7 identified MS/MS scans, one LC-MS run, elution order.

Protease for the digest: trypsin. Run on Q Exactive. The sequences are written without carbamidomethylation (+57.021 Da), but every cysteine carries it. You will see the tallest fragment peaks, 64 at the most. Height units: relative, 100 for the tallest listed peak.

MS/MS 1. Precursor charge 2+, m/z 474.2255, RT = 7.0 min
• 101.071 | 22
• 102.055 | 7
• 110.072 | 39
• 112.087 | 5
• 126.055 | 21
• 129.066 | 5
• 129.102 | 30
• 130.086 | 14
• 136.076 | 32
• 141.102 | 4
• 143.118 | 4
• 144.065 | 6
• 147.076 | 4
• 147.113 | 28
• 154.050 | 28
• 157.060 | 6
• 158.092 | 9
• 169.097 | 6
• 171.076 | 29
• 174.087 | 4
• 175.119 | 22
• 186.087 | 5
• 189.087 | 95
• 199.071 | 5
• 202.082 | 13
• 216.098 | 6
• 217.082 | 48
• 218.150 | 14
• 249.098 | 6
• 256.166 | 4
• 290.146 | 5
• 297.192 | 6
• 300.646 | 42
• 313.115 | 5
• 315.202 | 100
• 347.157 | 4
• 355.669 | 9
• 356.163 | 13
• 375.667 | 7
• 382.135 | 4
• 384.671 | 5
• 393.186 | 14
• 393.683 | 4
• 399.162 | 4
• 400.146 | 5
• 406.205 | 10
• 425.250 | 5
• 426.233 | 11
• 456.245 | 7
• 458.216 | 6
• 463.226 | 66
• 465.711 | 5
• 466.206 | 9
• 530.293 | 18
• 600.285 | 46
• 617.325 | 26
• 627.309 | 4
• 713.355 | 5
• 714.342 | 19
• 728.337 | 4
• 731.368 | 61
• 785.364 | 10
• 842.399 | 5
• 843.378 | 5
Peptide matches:
- SENSSQPAK, probability 99%
Intensity explained: 54%
Precursor neutral mass: 946.436 Da
Annotation: 101.071 (Imm-Q) | 102.055 (Imm-E) | 129.102 (y1-H2O) | 130.086 (y1-NH3) | 141.102 (int. PA-CO) | 147.113 (y1) | 169.097 (int. PA) | 174.087 (int. NS-CO) | 189.087 (a2) | 199.071 (b2-H2O) | 202.082 (int. NS) | 216.098 (int. SQ) | 217.082 (b2) | 218.150 (y2) | 297.192 (y3-H2O) | 313.115 (b3-H2O) | 315.202 (y3) | 400.146 (b4-H2O) | 425.250 (y4-H2O) | 426.233 (y4-NH3) | 465.711 (parent-NH3^2) | 530.293 (y5) | 617.325 (y6) | 713.355 (y7-H2O) | 714.342 (y7-NH3) | 731.368 (y7) | 842.399 (y8-H2O) | 843.378 (y8-NH3)

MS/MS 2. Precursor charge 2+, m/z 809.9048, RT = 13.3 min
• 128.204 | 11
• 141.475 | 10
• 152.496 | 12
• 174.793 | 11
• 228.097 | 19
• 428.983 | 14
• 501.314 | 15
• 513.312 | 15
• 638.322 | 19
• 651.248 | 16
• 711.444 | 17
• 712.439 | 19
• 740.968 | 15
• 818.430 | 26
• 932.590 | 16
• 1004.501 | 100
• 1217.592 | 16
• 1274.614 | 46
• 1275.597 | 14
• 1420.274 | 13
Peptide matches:
- ASSVGNVADSTEPTKR, probability 90%
Intensity explained: 52%
Precursor neutral mass: 1617.795 Da
Annotation: 228.097 (b3-H2O) | 501.314 (y4) | 818.430 (y7) | 1004.501 (y9) | 1217.592 (y11) | 1274.614 (y12)

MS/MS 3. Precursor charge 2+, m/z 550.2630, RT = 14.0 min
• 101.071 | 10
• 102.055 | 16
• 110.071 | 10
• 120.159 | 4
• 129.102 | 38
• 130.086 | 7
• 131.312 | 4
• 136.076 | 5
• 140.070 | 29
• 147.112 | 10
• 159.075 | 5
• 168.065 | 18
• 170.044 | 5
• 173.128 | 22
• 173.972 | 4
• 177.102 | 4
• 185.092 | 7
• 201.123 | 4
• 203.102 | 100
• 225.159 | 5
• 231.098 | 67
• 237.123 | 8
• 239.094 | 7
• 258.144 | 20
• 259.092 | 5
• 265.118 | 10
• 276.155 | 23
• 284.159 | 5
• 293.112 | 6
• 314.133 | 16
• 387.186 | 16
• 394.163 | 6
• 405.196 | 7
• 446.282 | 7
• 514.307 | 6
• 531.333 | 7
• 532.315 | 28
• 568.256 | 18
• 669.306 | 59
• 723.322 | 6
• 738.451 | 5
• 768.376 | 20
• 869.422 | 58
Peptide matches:
- TETVTYEEK, probability 99%
Intensity explained: 75%
Precursor neutral mass: 1098.511 Da
Annotation: 102.055 (Imm-E) | 129.102 (y1-H2O) | 130.086 (y1-NH3) | 136.076 (Imm-Y) | 147.112 (y1) | 173.128 (int. TV-CO) | 201.123 (int. TV) | 203.102 (a2) | 231.098 (b2) | 237.123 (int. TY-CO) | 258.144 (y2-H2O) | 259.092 (int. EE) | 265.118 (int. TY) | 276.155 (y2) | 293.112 (int. YE) | 314.133 (b3-H2O) | 387.186 (y3-H2O) | 405.196 (y3) | 568.256 (y4) | 669.306 (y5) | 768.376 (y6) | 869.422 (y7)

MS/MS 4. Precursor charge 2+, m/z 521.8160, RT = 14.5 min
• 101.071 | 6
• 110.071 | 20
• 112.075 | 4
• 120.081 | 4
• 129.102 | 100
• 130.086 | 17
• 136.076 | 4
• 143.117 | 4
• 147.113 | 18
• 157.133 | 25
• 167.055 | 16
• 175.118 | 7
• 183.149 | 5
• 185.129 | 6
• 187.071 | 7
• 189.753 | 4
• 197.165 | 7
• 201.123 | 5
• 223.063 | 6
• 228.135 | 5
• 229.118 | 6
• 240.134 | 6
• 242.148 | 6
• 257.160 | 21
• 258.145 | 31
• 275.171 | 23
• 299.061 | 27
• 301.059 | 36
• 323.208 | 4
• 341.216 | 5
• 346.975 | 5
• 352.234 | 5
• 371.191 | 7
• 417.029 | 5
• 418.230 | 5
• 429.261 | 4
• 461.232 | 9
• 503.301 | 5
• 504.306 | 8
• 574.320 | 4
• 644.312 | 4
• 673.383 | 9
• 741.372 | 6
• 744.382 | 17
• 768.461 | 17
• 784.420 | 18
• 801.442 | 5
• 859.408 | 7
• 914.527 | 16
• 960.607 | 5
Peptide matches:
- KIQVLADQK, probability 99%
Intensity explained: 51%
Precursor neutral mass: 1041.617 Da
Annotation: 101.071 (Imm-Q) | 129.102 (y1-H2O) | 130.086 (y1-NH3) | 147.113 (y1) | 257.160 (y2-H2O) | 258.145 (y2-NH3) | 275.171 (y2) | 341.216 (int. IQV) | 352.234 (b3-H2O) | 461.232 (y4) | 574.320 (y5) | 673.383 (y6) | 768.461 (b7) | 784.420 (y7-NH3) | 801.442 (y7) | 914.527 (y8)

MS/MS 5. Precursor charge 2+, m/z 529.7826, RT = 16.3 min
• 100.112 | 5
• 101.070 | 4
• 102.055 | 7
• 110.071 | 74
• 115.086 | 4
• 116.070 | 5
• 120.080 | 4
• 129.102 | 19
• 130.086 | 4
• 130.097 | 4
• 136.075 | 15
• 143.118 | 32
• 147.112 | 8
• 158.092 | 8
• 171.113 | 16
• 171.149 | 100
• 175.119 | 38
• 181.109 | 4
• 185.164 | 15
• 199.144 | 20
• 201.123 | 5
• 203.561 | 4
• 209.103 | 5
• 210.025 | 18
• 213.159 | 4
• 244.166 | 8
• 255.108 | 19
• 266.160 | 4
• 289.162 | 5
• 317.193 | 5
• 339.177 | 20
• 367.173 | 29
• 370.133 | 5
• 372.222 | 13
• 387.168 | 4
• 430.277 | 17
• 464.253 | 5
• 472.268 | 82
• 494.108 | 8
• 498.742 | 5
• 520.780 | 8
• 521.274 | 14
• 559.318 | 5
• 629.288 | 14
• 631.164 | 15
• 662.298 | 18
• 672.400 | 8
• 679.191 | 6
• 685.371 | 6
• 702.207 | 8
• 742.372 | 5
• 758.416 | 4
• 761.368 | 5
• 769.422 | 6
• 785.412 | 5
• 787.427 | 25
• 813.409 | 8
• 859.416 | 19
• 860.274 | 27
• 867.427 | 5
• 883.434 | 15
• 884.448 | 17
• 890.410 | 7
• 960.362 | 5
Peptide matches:
- DRDLELAAR, probability 99%
Intensity explained: 33%
Precursor neutral mass: 1057.551 Da
Annotation: 102.055 (Imm-E) | 158.092 (y1-NH3) | 175.119 (y1) | 255.108 (b2-NH3) | 317.193 (y3) | 370.133 (b3-NH3) | 430.277 (y4) | 472.268 (y8^2) | 520.780 (parent-H2O^2) | 521.274 (parent-NH3^2) | 559.318 (y5) | 629.288 (b5) | 672.400 (y6) | 742.372 (b6) | 769.422 (y7-H2O) | 785.412 (a7) | 787.427 (y7) | 813.409 (b7) | 867.427 (b8-NH3) | 884.448 (b8)

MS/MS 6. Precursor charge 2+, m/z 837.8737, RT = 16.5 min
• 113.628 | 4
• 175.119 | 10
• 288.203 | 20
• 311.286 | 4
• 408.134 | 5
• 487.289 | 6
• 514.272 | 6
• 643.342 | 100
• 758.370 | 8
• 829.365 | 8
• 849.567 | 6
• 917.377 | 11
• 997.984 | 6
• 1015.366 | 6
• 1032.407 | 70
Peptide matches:
- RQEEVCDDPEELR, probability 90%
Intensity explained: 84%
Precursor neutral mass: 1673.733 Da
Annotation: 175.119 (y1) | 288.203 (y2) | 643.342 (y5) | 758.370 (y6) | 829.365 (parent-NH3^2) | 917.377 (b7) | 1032.407 (b8)

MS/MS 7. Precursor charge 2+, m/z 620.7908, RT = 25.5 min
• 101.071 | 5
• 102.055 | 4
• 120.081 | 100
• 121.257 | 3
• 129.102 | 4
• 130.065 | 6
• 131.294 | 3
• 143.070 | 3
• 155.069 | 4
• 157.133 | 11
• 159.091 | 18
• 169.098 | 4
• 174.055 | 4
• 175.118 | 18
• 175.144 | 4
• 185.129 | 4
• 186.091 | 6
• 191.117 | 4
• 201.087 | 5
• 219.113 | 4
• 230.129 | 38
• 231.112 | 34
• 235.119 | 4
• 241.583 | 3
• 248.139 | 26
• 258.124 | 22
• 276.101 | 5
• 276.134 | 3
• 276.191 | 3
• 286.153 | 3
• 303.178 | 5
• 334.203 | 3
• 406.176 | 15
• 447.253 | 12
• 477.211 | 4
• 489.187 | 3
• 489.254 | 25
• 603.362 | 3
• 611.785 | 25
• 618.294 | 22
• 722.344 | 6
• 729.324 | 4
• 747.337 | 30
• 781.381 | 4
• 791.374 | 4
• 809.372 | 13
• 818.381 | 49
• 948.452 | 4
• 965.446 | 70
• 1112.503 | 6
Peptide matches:
- QFFAEEWQR, probability 99%
Intensity explained: 71%
Precursor neutral mass: 1239.567 Da
Annotation: 101.071 (a1) | 102.055 (Imm-E) | 120.081 (Imm-F) | 159.091 (Imm-W) | 175.118 (y1) | 191.117 (int. FA-CO) | 201.087 (int. AE) | 219.113 (int. FA) | 248.139 (a2) | 258.124 (b2-H2O) | 276.134 (b2) | 286.153 (y2-NH3) | 303.178 (y2) | 406.176 (b3-NH3) | 477.211 (b4-NH3) | 489.254 (y3) | 611.785 (parent-H2O^2) | 618.294 (y4) | 729.324 (y5-H2O) | 747.337 (y5) | 818.381 (y6) | 965.446 (y7) | 1112.503 (y8)